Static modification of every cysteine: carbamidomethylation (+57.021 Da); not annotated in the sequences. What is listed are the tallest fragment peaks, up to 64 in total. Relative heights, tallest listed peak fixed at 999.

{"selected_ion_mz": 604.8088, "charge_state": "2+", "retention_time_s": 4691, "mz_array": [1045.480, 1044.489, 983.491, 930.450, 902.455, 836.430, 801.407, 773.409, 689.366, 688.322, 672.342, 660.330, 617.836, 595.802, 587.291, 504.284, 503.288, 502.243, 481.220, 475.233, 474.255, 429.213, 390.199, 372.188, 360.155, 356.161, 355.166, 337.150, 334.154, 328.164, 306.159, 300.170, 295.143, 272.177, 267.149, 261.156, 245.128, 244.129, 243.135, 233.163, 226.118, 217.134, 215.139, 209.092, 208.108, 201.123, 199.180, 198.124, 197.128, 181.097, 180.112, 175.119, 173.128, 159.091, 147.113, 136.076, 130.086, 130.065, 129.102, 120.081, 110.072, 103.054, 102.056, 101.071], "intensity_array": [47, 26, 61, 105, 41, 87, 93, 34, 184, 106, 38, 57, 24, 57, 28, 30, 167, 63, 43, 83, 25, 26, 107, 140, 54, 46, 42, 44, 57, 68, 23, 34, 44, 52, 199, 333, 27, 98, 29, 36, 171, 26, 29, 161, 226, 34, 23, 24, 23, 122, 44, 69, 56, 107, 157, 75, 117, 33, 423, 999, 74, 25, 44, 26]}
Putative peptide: QPFFWLENK - 99%
Modified residues: none
Molecular formula: C60H81N13O14
Calculated monoisotopic mass: 1207.6026 Da
Precursor mass error: +0.4 ppm
Share of listed intensity explained: 81%
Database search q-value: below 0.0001
Source protein: Protein-tyrosine kinase 2-beta (PTK2B, Q14289)
Location: 624-632
Organism: Homo sapiens
Precursor neutral mass: 1207.603 Da
Residues the ladder does not order: Q1-P2
Marked peaks: 147.113 (y(1)), 261.156 (y(2)), 390.199 (y(3)), 503.288 (y(4)), 689.366 (y(5)), 836.430 (y(6)), 983.491 (y(7)), 226.118 (b(2)), 129.102 (y(1)-H2O), 130.086 (y(1)-NH3), 244.129 (y(2)-NH3), 372.188 (y(3)-H2O), 672.342 (y(5)-NH3), 208.108 (b(2)-H2O), 209.092 (b(2)-NH3), 356.161 (b(3)-NH3), 502.243 (b(4)-H2O), 688.322 (b(5)-H2O), 801.407 (b(6)-H2O), 930.450 (b(7)-H2O), 1044.489 (b(8)-H2O), 1045.480 (b(8)-NH3), 101.071 (a(1)), 198.124 (a(2)), 595.802 (prec-H2O++), 215.139 (internal LE-CO), 217.134 (internal PF-CO), 243.135 (internal LE), 245.128 (internal PF), 267.149 (internal FF-CO), 272.177 (internal WL-CO), 295.143 (internal FF), 300.170 (internal WL), 306.159 (internal FW-CO), 334.154 (internal FW), 429.213 (internal WLE), 481.220 (internal FFW), 102.056 (imm. E), 120.081 (imm. F), 159.091 (imm. W)

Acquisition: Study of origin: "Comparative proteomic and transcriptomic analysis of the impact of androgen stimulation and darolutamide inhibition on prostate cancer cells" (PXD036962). The sample derives from Homo sapiens. Recorded for this sample: strain: VCaP; material: prostate cancer cell line. For digestion, trypsin was used. Fragmentation by HCD; spectra measured on Q Exactive Plus.